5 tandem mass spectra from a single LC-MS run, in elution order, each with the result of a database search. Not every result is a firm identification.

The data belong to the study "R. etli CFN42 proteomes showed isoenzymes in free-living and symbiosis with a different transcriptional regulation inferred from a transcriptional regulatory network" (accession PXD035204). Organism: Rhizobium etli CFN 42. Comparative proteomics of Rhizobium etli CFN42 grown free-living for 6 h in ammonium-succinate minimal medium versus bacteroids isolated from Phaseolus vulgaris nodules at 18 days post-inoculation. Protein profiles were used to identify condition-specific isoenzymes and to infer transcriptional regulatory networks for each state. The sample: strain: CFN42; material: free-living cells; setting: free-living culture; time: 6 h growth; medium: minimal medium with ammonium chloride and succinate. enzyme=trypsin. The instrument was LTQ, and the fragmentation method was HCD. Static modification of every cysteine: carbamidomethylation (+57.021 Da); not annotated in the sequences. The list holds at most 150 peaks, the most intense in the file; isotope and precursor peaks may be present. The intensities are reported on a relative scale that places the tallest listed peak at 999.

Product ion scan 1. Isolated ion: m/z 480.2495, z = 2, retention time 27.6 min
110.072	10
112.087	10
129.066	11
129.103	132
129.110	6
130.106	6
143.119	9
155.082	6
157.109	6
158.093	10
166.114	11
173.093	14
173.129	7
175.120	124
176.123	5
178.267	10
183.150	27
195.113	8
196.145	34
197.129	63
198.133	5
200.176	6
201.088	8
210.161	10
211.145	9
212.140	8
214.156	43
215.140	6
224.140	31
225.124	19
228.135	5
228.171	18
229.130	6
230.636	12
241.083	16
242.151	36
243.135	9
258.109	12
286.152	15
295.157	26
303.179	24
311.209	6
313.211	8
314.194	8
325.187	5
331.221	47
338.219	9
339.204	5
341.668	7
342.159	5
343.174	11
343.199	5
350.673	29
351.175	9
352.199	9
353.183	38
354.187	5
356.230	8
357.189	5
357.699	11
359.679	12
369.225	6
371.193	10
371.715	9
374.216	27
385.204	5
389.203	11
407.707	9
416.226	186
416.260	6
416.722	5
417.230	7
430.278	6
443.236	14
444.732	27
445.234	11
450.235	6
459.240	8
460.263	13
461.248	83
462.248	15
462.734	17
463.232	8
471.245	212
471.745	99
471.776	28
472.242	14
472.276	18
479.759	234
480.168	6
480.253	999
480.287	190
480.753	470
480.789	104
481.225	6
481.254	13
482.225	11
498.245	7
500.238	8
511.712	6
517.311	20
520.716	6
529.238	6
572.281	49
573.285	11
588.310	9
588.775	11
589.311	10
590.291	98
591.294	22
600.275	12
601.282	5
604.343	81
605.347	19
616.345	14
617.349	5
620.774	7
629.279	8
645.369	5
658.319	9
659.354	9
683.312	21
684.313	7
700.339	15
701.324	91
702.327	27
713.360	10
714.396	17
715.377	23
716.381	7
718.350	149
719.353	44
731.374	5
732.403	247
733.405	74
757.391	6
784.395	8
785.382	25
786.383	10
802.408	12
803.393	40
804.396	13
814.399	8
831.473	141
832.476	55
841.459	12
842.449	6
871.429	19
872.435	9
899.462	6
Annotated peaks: 175.12 (y1 +R) | 331.22 (y2 +R) | 460.26 (y3 +E) | 589.31 (y4 +E) | 295.16 (y4^2+) | 718.35 (y5 +E) | 359.68 (y5^2+) | 444.73 (y7^2+ +GL) | 129.07 (b2 +AG) | 242.15 (b3 +L) | 371.19 (b4 +E) | 500.24 (b5 +E) | 629.28 (b6 +E) | 785.38 (b7 +R) | 157.11 (y1-18) | 158.09 (y1-17) | 313.21 (y2-18) | 314.19 (y2-17) | 443.24 (y3-17) | 572.28 (y4-17) | 286.15 (y4-18^2+) | 700.34 (y5-18) | 701.32 (y5-17) | 350.67 (y5-18^2+) | 407.71 (y6-17^2+) | 871.43 (y7-17) | 224.14 (b3-18) | 353.18 (b4-18) | 482.23 (b5-18) | 214.16 (a3) | 343.20 (a4) | 472.24 (a5) | 601.28 (a6) | 757.39 (a7) | 471.25 (precursor-18^2+) | 480.25 (precursor^2+) | 215.14 (int(LE-28)) | 225.12 (int(LE-18)) | 243.14 (int(LE)) | 112.09 (Imm-R-17) | 176.12 (y1 isotope) | 351.18 (y5-18^2+ isotope) | 354.19 (b4-18 isotope) | 445.23 (y7^2+ isotope) | 471.75 (precursor-18^2+ isotope) | 480.75 (precursor^2+ isotope) | 481.25 (precursor^2+ 2nd isotope) | 573.29 (y4-17 isotope) | 702.33 (y5-17 isotope) | 719.35 (y5 isotope) | 786.38 (b7 isotope) | 872.44 (y7-17 isotope)
Candidate: AGLEEERR
Confidence: 95%
PTMs: none
Probably co-isolated: RADGEAIAR, charge 2, m/z 479.76; its peaks: 343.17 (b3) | 430.28 (y4) | 529.24 (b5) | 600.28 (b6) | 616.35 (y6) | 713.36 (b7) | 731.37 (y7) | 784.40 (b8) | 802.41 (y8)

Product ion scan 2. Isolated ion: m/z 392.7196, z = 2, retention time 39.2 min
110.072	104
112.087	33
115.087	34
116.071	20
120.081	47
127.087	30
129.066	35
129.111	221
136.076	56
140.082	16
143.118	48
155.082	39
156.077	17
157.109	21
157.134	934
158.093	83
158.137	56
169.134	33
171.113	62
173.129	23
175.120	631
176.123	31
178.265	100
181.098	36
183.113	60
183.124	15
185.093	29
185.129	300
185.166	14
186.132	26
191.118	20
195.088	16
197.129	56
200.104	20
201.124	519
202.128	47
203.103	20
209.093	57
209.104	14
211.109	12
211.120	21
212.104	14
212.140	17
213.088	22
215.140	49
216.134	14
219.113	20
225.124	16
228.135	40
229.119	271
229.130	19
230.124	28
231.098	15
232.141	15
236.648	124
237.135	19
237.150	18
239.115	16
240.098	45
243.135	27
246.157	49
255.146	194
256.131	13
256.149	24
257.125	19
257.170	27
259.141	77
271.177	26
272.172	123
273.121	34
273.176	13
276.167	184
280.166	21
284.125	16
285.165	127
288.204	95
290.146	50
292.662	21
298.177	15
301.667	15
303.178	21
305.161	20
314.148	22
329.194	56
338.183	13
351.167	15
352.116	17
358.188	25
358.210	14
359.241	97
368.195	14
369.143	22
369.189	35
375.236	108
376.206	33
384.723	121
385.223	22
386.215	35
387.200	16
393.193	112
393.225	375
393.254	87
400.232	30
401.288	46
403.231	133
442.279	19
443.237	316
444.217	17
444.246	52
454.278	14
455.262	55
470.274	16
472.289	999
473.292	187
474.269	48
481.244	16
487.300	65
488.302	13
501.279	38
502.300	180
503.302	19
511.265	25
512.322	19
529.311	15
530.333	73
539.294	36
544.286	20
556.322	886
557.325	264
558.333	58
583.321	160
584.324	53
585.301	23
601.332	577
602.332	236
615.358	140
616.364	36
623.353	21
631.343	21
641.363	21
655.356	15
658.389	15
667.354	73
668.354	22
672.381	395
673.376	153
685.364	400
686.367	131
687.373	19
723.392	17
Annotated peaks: 175.12 (y1 +R) | 272.17 (y2 +P) | 386.22 (y3 +N) | 443.24 (y4 +G) | 556.32 (y5 +L) | 685.36 (y6 +E) | 229.12 (b2 +VE) | 157.11 (y1-18) | 158.09 (y1-17) | 255.15 (y2-17) | 369.19 (y3-17) | 539.29 (y5-17) | 667.35 (y6-18) | 211.11 (b2-18) | 201.12 (a2) | 112.09 (Imm-R-17) | 176.12 (y1 isotope) | 202.13 (a2 isotope) | 230.12 (b2 isotope) | 256.15 (y2-17 isotope) | 273.18 (y2 isotope) | 557.33 (y5 isotope) | 558.33 (y5 2nd isotope) | 668.35 (y6-18 isotope) | 686.37 (y6 isotope) | 687.37 (y6 2nd isotope)
Candidate: VELGNPR
Confidence: 95%
PTMs: none

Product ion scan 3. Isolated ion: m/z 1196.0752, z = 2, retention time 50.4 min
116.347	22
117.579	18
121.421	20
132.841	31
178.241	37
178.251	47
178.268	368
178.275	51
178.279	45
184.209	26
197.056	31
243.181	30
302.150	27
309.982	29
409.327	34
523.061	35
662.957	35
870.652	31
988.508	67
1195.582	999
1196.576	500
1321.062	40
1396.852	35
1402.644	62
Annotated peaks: none
Candidate: no peptide assigned

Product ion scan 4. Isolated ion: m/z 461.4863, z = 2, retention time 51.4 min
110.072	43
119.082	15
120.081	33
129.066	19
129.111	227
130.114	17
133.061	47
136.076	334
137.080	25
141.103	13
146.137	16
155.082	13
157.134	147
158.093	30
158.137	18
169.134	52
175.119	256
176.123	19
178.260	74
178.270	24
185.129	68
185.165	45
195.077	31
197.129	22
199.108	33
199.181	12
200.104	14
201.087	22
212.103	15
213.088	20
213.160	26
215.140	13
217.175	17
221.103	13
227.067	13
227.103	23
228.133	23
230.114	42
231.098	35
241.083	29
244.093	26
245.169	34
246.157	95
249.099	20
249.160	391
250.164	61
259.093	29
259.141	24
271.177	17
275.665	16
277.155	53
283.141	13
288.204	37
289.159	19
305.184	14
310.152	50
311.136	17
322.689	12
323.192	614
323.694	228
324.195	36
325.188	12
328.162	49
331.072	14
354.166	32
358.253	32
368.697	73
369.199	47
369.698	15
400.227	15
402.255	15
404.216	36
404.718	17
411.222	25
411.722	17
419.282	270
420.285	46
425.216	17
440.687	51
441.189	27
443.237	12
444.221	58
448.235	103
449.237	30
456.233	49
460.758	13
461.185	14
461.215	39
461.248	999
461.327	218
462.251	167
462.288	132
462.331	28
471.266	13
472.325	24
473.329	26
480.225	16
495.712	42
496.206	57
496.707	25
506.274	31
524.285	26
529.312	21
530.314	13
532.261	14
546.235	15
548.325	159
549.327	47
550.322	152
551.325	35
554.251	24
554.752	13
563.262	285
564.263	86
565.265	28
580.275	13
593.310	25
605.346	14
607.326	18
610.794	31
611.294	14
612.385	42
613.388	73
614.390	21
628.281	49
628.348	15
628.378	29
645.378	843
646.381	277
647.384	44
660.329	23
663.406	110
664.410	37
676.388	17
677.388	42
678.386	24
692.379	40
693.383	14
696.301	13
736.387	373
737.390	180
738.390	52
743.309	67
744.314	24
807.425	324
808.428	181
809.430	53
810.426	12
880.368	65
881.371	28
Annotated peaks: none
Candidate: no peptide assigned

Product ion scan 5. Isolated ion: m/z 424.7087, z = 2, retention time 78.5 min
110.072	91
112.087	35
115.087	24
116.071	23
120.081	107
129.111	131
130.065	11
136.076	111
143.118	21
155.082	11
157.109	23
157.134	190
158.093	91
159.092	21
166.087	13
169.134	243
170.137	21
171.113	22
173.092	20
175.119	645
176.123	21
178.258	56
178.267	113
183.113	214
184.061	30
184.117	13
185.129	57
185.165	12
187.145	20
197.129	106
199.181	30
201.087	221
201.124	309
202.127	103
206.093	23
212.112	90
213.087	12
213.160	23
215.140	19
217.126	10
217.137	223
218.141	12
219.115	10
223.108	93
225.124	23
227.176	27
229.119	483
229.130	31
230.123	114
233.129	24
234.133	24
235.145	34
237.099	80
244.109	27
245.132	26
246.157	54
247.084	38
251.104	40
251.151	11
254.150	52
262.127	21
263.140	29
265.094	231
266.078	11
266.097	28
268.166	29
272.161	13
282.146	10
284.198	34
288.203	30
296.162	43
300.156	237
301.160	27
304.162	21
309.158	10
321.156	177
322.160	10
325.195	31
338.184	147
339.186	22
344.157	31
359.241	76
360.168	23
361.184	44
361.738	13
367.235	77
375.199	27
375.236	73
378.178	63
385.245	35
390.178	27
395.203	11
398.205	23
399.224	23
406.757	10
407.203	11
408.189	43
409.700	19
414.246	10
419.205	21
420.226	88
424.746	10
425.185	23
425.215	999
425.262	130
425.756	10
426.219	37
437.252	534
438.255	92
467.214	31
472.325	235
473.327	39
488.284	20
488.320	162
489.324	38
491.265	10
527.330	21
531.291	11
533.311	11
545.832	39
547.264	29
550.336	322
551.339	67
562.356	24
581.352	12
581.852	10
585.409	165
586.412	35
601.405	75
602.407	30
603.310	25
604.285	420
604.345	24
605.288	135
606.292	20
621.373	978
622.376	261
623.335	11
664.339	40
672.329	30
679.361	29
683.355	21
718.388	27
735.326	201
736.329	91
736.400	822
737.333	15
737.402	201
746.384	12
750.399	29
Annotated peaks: 175.12 (y1 +R) | 361.18 (y3 +AD) | 547.26 (y4 +W) | 604.29 (y5 +G) | 735.33 (y6 +M) | 245.13 (b2 +IM) | 157.11 (y1-18) | 158.09 (y1-17) | 344.16 (y3-17) | 217.14 (a2) | 112.09 (Imm-R-17) | 159.09 (Imm-W) | 176.12 (y1 isotope) | 218.14 (a2 isotope) | 605.29 (y5 isotope) | 606.29 (y5 2nd isotope) | 736.33 (y6 isotope) | 737.33 (y6 2nd isotope)
Candidate: IMGWADR
Confidence: 80%
Probably co-isolated: LDAIVYR, charge 2, m/z 425.25; its peaks: 229.12 (b2) | 300.16 (b3) | 338.18 (y2) | 437.25 (y3) | 550.34 (y4) | 621.37 (y5) | 736.40 (y6)